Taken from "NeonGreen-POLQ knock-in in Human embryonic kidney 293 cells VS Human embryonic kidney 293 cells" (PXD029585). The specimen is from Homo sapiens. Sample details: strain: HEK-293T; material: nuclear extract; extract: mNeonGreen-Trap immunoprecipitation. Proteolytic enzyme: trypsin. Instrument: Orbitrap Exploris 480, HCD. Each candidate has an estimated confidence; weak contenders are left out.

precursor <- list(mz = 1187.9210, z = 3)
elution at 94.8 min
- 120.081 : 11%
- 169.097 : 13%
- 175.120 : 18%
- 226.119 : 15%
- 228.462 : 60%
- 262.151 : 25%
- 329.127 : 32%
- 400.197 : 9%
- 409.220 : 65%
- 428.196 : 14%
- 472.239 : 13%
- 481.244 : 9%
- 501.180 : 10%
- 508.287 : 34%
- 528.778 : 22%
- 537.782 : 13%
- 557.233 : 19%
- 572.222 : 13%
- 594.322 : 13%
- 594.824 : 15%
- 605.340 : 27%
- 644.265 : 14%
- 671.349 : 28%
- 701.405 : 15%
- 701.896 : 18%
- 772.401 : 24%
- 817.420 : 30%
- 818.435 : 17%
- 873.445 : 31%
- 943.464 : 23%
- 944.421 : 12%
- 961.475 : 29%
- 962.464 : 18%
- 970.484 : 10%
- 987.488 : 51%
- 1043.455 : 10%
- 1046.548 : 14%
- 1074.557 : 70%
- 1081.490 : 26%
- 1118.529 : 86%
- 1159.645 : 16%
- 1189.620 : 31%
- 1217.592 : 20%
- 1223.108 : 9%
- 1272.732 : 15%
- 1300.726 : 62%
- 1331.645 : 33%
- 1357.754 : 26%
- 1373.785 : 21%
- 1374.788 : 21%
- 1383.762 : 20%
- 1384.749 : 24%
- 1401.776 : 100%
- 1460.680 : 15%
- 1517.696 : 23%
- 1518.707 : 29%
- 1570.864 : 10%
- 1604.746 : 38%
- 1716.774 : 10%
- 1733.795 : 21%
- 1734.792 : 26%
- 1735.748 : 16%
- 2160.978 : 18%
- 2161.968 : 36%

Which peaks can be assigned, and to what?
| m/z | ion |
|---|---|
| 1401.776 | b13 |
| 1118.529 | y9 |
| 1074.557 | b10 |
| 409.220 | y3 |
| 1300.726 | b12 |
| 987.488 | y8 |
| 1604.746 | y14 |
| 2161.968 | y20 13C |
| 508.287 | y4 |
| 1331.645 | y11 |
| 329.127 | int. PAGC |
| 873.445 | y7 |
| 817.420 | b7 |
| 1518.707 | b29-18(2+) |
| 961.475 | b9 |
| 671.349 | y5 |
| 605.340 | b5 |
| 1734.792 | y15 13C |
| 262.151 | y2 |
| 1384.749 | b13-17 |
| 772.401 | y6 |
| 943.464 | b9-18 |
| 1517.696 | y13 |
| 528.778 | b10-18(2+) |
| 1733.795 | y15 |
| 1374.788 | a13 13C |
| 1373.785 | a13 |
| 1383.762 | b13-18 |
| 1217.592 | y10 |
| 175.120 | y1 |
| 2160.978 | y20 |
| 1272.732 | a12 |
| 226.119 | int. PAG |
| 594.824 | b11(2+) 13C |
| 1460.680 | y12 |
| 428.196 | int. PAGCV |
| 472.239 | b9-18(2+) |
| 169.097 | int. PA |
| 537.782 | b10(2+) |
| 594.322 | b11(2+) |
| 120.081 | immonium F |
| 1716.774 | y15-17 |
| 481.244 | b9(2+) |

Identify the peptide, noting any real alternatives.
RLSFTPDGSLLLTPAGCVESGENVMNTTYVFSR [confident, 99%]

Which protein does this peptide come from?
Chromatin assembly factor 1 subunit B (CHAF1B, Q13112), residues 239 to 271.

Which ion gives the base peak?
Ion: b13. m/z: 1401.776. Corresponds to the first 13 residues (RLSFTPDGSLLLT), charge 1+.